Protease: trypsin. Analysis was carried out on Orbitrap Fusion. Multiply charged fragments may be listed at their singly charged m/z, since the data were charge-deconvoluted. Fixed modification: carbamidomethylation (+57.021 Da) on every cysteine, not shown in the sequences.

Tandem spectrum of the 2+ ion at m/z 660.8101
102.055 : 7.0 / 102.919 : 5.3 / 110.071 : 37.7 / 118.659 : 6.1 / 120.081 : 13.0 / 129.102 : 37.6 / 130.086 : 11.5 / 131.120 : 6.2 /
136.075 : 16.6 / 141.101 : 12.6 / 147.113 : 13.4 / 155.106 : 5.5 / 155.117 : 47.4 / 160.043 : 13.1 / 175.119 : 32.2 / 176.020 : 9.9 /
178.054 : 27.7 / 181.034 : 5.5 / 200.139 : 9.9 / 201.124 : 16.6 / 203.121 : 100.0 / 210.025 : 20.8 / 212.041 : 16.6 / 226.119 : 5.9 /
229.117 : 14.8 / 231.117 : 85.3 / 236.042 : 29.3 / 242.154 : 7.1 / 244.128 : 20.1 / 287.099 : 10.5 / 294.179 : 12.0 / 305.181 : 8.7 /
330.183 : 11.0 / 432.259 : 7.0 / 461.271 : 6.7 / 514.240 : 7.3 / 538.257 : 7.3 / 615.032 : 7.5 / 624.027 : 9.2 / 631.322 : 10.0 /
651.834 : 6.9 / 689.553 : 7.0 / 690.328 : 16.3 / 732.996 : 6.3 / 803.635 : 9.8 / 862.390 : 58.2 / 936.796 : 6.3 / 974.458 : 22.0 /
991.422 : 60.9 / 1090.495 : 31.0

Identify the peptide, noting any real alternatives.
VMVEGDEEASVR (99%)

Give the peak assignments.
Imm-E = 102.06 | y1+ = 175.12 | int VE-CO = 201.12 | a2+ = 203.12 | int VE = 229.12 | b2+ = 231.12 | b3+ = 330.18 | y4+ = 432.26 | y6+ = 690.33 | y8+ = 862.39 | y9+ = 991.42 | y10+ = 1090.50

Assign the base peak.
It is a2+ at m/z 203.121: the first 2 residues (VM), charge 1+, minus CO.

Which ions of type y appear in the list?
y1, y4, y6, y8, y9 and y10.

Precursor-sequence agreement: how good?
Calculated m/z: 660.8086; error: +2.2 ppm.

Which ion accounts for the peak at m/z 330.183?
The signal at m/z 330.183 corresponds to b3+, namely the first 3 residues (VMV), charge 1+.